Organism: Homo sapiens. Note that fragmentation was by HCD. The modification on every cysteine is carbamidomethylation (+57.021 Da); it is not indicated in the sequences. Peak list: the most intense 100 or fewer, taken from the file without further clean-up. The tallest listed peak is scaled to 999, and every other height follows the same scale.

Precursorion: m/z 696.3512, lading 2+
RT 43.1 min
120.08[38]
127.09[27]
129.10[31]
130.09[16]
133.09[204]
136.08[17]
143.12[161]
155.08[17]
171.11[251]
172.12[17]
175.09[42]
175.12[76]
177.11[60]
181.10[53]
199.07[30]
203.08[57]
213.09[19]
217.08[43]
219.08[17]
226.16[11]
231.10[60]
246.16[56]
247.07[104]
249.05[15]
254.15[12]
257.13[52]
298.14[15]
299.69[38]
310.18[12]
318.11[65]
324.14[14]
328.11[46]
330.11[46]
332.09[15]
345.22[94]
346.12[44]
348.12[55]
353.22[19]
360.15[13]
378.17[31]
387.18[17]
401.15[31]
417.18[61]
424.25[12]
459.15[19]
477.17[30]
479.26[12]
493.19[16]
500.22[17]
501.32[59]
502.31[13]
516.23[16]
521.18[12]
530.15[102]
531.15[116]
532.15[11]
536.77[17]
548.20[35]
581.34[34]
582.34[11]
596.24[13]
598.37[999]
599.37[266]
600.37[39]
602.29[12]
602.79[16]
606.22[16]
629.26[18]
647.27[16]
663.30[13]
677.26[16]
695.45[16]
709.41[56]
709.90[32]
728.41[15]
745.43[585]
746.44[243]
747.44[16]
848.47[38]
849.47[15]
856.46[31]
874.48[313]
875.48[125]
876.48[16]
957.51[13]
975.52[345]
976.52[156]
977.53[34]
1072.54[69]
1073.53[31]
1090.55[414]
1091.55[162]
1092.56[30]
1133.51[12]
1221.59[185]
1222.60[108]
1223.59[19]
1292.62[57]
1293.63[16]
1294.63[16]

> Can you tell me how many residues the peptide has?
Number of residues: 13.

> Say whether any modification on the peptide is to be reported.
No, there is none to report.

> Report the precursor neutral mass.
It is 1390.688 Da, since (m/z − 1.00728) × 2 gives that value.

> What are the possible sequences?
#1 VAMDTEFPGVVAR (99%)

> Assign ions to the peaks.
120.08 (imm. F), 127.09 (int(PG-28)), 143.12 (a2), 155.08 (int(PG)), 171.11 (b2), 172.12 (b2 13C), 175.09 (int(AM-28)), 175.12 (y1), 199.07 (int(DT-18)), 203.08 (int(AM)), 213.09 (int(TE-18)), 217.08 (int(DT)), 219.08 (int(MD-28)), 231.10 (int(TE)), 246.16 (y2), 247.07 (int(MD)), 254.15 (int(PGV)), 299.69 (y6^2), 318.11 (int(AMD)), 328.11 (int(DTE-18)), 330.11 (int(MDT-18)), 345.22 (y3), 346.12 (int(DTE)), 348.12 (int(MDT)), 353.22 (int(PGVV)), 360.15 (int(TEF-18)), 378.17 (int(TEF)), 417.18 (b4), 424.25 (int(PGVVA)), 477.17 (int(MDTE)), 479.26 (y9-18^2), 493.19 (int(DTEF)), 500.22 (b5-18), 501.32 (y5), 536.77 (y10-18^2), 581.34 (y6-17), 582.34 (y6-17 13C), 598.37 (y6), 599.37 (y6 13C), 600.37 (y6 13C2), 602.29 (y11-18^2), 602.79 (y11-18^2 13C), 629.26 (b6-18), 647.27 (b6), 728.41 (y7-17), 745.43 (y7), 746.44 (y7 13C), 747.44 (y7 13C2), 856.46 (y8-18), 874.48 (y8), 875.48 (y8 13C), 876.48 (y8 13C2), 957.51 (y9-18), 975.52 (y9), 976.52 (y9 13C), 977.53 (y9 13C2), 1072.54 (y10-18), 1073.53 (y10-18 13C), 1090.55 (y10), 1091.55 (y10 13C), 1221.59 (y11), 1222.60 (y11 13C), 1292.62 (y12), 1293.63 (y12 13C), 1294.63 (y12 13C2)

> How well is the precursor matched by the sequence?
Error in ppm: -2.6 (calculated m/z 696.3530).

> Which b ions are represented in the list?
b2, b4 and b6.

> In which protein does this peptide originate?
CCR4-NOT transcription complex subunit 7 (CNOT7, Q9UIV1), residues 37 to 49.